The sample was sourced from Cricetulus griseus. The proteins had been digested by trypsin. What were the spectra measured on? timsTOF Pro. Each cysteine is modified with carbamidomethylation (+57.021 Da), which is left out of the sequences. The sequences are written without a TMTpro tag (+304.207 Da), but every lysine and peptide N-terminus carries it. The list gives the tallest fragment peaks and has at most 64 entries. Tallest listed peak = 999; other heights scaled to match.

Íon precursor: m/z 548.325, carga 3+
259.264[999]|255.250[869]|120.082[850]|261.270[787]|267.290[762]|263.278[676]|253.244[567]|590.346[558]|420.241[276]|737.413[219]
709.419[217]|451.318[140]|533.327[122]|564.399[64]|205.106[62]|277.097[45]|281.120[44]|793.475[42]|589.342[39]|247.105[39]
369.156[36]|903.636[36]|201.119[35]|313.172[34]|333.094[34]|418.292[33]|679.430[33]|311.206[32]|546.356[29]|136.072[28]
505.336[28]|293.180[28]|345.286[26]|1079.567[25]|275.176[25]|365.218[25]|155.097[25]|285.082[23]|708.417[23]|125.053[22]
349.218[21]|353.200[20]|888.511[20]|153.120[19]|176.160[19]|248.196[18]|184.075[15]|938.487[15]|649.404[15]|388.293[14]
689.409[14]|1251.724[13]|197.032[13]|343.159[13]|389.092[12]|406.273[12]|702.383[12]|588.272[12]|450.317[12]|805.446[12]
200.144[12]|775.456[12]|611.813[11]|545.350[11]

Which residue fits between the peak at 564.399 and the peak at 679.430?
Delta = 115.031; match: aspartate (D) (residue mass 115.027).

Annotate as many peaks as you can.
Imm-F 120.082 | internal LND 343.159 | b1 420.241 | y1 451.318 | a2 505.336 | b2 533.327 | y2 564.399 | b3 590.346 | y3 679.430 | a4 709.419 | b4 737.413 | y4-H2O 775.456 | y4 793.475 | b7 1079.567

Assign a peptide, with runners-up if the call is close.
{"DIGFLNDLK": "99%"}

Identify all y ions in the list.
y1, y2, y3 and y4.

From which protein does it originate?
tRNA pseudouridine synthase Pus10 (Pus10, A0A061IIR2), residues 426 to 434; number of other genes with the same peptide: 1.

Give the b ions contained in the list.
b1, b2, b3, b4 and b7.

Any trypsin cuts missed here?
None were missed.